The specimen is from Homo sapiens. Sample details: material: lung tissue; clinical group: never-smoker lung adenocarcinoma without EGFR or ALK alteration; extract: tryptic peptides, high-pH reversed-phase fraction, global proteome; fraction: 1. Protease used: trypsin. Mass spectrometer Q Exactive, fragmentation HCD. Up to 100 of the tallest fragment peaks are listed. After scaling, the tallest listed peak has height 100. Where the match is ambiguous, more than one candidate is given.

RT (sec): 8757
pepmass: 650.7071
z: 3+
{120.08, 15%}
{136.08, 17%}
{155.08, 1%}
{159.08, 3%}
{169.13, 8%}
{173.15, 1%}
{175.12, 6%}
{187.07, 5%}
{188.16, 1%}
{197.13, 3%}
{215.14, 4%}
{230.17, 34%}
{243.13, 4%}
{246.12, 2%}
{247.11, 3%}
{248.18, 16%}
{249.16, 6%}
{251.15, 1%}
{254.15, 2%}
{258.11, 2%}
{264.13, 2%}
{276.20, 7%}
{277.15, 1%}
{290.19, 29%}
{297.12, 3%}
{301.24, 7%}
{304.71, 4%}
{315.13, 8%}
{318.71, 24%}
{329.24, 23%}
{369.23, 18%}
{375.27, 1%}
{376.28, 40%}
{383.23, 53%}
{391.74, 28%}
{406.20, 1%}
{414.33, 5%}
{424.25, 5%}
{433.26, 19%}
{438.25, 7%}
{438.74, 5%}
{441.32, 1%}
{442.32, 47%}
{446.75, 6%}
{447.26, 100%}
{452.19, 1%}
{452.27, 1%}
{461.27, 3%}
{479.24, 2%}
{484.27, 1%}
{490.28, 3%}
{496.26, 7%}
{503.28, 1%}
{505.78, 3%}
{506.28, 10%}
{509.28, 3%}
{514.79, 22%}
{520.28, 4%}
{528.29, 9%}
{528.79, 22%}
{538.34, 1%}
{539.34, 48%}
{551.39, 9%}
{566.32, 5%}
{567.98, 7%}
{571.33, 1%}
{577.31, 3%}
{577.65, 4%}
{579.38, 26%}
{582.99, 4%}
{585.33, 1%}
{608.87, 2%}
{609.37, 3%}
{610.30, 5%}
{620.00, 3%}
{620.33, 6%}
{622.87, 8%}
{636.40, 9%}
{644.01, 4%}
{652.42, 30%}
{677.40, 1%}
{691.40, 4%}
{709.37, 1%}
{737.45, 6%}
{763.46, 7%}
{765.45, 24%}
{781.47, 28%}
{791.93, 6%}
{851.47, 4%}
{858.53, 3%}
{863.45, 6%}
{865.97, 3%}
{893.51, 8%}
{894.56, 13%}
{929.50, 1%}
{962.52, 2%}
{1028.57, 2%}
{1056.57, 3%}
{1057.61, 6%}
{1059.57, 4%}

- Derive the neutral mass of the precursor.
  From (m/z − 1.00728) × 3 we get 1949.099 Da.

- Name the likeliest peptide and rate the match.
  [+229.1629]-VLHGEQYLELYK[+229.1629]
ID confidence: very strong
Also possible: -

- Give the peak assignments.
  Imm-Y: 136.08
internal GE-CO: 159.08
internal GE: 187.07
internal LE-CO: 215.14
intact tag: 230.17
internal LE: 243.13
internal YL-CO: 249.16
internal LH: 251.15
internal EQ: 258.11
internal YL: 277.15
b(3)++: 290.19
internal GEQ-H2O: 297.12
a(1)+: 301.24
internal GEQ: 315.13
b(4)++: 318.71
b(1)+: 329.24
y(1)+: 376.28
b(5)++: 383.23
internal YLE: 406.20
a(2)+: 414.33
b(6)-H2O++: 438.25
b(6)-NH3++: 438.74
b(2)+: 442.32
b(6)++: 447.26
internal HGEQ: 452.19
b(7)-NH3++: 520.28
b(7)++: 528.79
y(2)+: 539.34
a(3)+: 551.39
b(3)+: 579.38
b(8)++: 585.33
b(4)+: 636.40
y(3)+: 652.42
a(5)+: 737.45
y(4)-H2O+: 763.46
b(5)+: 765.45
y(4)+: 781.47
b(6)+: 893.51
y(5)+: 894.56
a(7)+: 1028.57
b(7)+: 1056.57
y(6)+: 1057.61

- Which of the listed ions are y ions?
  y1, y2, y3, y4, y5 and y6.

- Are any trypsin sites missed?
  No, none.